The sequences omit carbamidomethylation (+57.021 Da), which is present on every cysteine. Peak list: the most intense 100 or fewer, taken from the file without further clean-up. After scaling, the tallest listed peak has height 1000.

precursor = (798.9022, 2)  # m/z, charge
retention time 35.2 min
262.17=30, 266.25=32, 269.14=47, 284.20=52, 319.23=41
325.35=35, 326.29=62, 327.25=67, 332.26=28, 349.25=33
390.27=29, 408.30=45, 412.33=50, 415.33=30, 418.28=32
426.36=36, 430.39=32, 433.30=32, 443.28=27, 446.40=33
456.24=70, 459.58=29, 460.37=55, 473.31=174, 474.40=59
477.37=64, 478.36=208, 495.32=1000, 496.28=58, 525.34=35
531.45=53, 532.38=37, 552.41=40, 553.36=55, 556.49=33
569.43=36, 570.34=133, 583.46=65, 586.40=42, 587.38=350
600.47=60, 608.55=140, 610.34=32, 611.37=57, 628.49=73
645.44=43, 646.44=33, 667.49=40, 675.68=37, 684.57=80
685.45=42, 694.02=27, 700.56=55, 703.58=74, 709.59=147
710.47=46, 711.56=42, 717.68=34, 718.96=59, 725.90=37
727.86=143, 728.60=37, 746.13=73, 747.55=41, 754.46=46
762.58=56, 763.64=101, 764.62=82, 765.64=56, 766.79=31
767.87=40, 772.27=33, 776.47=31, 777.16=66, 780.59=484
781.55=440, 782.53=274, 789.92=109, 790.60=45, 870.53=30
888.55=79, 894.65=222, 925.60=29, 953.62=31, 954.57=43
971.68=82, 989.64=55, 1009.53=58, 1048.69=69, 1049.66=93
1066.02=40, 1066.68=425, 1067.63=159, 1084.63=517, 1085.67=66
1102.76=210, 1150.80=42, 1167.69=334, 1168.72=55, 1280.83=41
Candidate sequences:
#1 AASSLTGDNATIPNHK, near certain
Modified residues: none | Molecular formula: C66H109N21O25 | Matched intensity: 57% | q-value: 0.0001 | Protein match: Uncharacterized protein SAV0968 (SAV0968, Q99VC2) | Taxon: Staphylococcus aureus | Order not shown by the fragments: G7-D8, P13-K16
Fragment matches:
495.32 → y4
608.55 → y5
709.59 → y6
780.59 → y7
894.65 → y8
1066.68 → y10
1167.69 → y11
1280.83 → y12
684.57 → y13 2+
727.86 → y14 2+
430.39 → b5
531.45 → b6
703.58 → b8
888.55 → b10
989.64 → b11
1102.76 → b12
477.37 → y4-H2O
478.36 → y4-NH3
762.58 → y7-H2O
1048.69 → y10-H2O
1049.66 → y10-NH3
412.33 → b5-H2O
570.34 → b7-H2O
870.53 → b10-H2O
971.68 → b11-H2O
1084.63 → b12-H2O
763.64 → y15 2+ or y7-NH3
789.92 → prec-H2O 2+
496.28 → y4 isotope
710.47 → y6 isotope
1067.63 → y10 isotope
1168.72 → y11 isotope

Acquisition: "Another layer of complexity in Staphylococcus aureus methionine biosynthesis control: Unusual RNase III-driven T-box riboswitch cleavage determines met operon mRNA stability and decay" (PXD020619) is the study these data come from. Derived from Staphylococcus aureus subsp. aureus str. Newman. Enzyme used for proteolysis: trypsin. Ions fragmented via CID. Fragment masses are of low resolution, good to about 0.5 m/z.